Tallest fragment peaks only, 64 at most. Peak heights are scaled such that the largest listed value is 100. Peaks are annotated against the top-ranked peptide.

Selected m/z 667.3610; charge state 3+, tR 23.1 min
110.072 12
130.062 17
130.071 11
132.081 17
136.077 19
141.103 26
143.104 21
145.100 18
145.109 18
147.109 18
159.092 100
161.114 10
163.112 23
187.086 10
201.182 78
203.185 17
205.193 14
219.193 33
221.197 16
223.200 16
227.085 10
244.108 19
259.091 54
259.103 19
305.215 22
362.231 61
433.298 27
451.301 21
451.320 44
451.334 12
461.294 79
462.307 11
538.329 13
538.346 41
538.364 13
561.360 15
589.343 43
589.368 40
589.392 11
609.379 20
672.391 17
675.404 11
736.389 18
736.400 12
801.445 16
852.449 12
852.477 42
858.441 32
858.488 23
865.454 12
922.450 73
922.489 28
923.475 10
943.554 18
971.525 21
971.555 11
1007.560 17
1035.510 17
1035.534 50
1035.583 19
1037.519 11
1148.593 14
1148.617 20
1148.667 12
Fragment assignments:
| m/z | ion |
|---|---|
| 159.092 | Imm-W |
| 461.294 | b_2 |
| 922.450 | b_6 |
| 362.231 | b_1 |
| 1035.534 | b_7 |
| 451.320 | y_1 |
| 852.477 | y_5 |
| 538.346 | y_2 |
| 589.368 | b_3 |
| 433.298 | a_2 |
| 1148.617 | b_8 |
| 609.379 | y_3 |
| 672.391 | b_4-64 |
| 561.360 | a_3 |
| 865.454 | b_5 |
| 736.400 | b_4 |
First choice: [+304.2054]-GVQM[+15.9949]EGLLWGASK[+304.2054]
Match probability: 99%
PTMs: an iTRAQ 8-plex tag on the N-terminus, oxidation on M4 and an iTRAQ 8-plex tag on K13
Monoisotopic mass: 1999.1022 Da
Error: -20.5 ppm
Matched intensity: 41%
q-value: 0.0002
Stretches of unproven order: W9-G10

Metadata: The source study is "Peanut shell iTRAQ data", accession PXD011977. The biological source of the sample is Arachis hypogaea. Proteomic identification and quantitation of peanut shells under different treatment conditions. Samples were iTRAQ-labelled, pooled into two multiplexed sets, and each set was separated into high-pH reversed-phase fractions analysed by LC-MS/MS. Recorded for this sample: run type: fraction series; material: shell; extract: high-pH reversed-phase peptide fraction; itraq channels: mixed treatment conditions. The peptides come from proteins digested with trypsin. MS/MS acquired on TripleTOF 5600.